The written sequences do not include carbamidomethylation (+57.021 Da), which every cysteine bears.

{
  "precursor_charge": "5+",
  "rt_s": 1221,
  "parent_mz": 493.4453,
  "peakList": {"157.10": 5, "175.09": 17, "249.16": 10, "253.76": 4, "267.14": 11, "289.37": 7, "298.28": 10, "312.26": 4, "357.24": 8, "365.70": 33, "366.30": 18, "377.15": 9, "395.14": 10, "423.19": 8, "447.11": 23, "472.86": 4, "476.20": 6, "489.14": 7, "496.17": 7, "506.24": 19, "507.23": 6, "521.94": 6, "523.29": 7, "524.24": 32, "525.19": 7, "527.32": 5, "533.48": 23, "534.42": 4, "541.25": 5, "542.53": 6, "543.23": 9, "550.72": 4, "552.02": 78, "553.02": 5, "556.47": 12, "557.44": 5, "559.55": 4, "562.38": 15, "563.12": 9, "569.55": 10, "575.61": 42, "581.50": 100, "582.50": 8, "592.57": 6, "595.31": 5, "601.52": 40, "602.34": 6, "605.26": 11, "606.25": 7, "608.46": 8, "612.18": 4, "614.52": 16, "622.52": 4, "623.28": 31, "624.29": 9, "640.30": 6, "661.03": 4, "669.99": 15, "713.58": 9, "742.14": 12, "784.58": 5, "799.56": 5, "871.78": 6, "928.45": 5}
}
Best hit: EHQEVVGSDGSHVGTVDKVRGDR
Estimated probability: 99%
Monoisotopic mass: 2462.1898 Da
Matched intensity: 70%
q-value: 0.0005
Stretches of unproven order: E1-H2, T15-V16, K18-D22
Interpreted peaks:
157.10	y1-H2O
175.09	y1
249.16	b2-H2O
267.14	b2
312.26	b5++
365.70	y6++
377.15	b3-H2O
395.14	b3
423.19	y7++
447.11	y12+++
496.17	a4
506.24	b4-H2O
523.29	y9++
524.24	b4
525.19	b4 M+1
533.48	y15+++
552.02	y10++
562.38	y16+++
563.12	b11++
581.50	y17+++
595.31	a5
601.52	y11++
605.26	b5-H2O
614.52	y18+++
623.28	b5
624.29	b5 M+1
669.99	y12++
713.58	y13++
742.14	y14++
799.56	y15++

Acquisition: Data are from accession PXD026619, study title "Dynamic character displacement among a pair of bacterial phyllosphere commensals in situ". Species listed for the study: Rhizobium sp. Leaf68 and Sphingomonas sp. Leaf257. Two leaf commensal bacteria, Sphingomonas Leaf257 and Rhizobium Leaf68, were recovered from Arabidopsis phyllosphere after mono- or co-colonization and their proteomes compared. Growth on agar served as a reference to in planta conditions. The aim was to test whether co-occurrence shifts proteome allocation. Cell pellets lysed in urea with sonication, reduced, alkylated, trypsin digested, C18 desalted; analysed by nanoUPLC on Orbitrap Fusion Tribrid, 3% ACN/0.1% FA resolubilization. Proteins were cut into peptides with trypsin. Which instrument and fragmentation? Orbitrap Fusion and HCD. Fragment tolerance: 0.5 m/z.